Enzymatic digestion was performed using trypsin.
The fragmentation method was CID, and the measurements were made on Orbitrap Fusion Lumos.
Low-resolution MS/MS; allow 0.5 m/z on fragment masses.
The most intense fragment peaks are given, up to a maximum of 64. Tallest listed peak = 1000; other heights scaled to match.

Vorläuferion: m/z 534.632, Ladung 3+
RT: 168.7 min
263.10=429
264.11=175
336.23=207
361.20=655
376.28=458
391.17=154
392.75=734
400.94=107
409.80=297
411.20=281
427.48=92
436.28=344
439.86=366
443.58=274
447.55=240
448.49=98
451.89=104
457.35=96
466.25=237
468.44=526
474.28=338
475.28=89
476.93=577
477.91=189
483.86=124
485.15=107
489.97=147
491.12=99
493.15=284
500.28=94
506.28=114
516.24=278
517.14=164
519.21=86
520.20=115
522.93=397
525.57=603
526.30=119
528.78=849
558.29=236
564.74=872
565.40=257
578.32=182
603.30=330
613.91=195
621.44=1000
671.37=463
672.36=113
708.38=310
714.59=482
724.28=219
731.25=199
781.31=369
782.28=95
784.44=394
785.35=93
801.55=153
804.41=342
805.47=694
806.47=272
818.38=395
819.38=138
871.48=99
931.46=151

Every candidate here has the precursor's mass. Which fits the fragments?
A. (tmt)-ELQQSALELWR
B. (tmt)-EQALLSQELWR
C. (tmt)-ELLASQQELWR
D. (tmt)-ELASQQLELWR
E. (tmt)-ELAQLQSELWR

B, peptide (tmt)-EQALLSQELWR.

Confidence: very high, 99%
Annotated peaks:
b9++ 621.44
b8++ 564.74
p-H2O+++ 528.78
b5++ 392.75
y2 361.20
b10++ 714.59
b4 671.37
y8++ 522.93
y6 818.38
b5 784.44
b6++ 436.28
y3 474.28
y4 603.30
y6++ 409.80
y7++ 466.25
b3 or y9++ 558.29
y7 931.46
y6 isotope 819.38
b4 isotope 672.36
b6 871.48
b7++ 500.28
b5 isotope 785.35
y3 isotope 475.28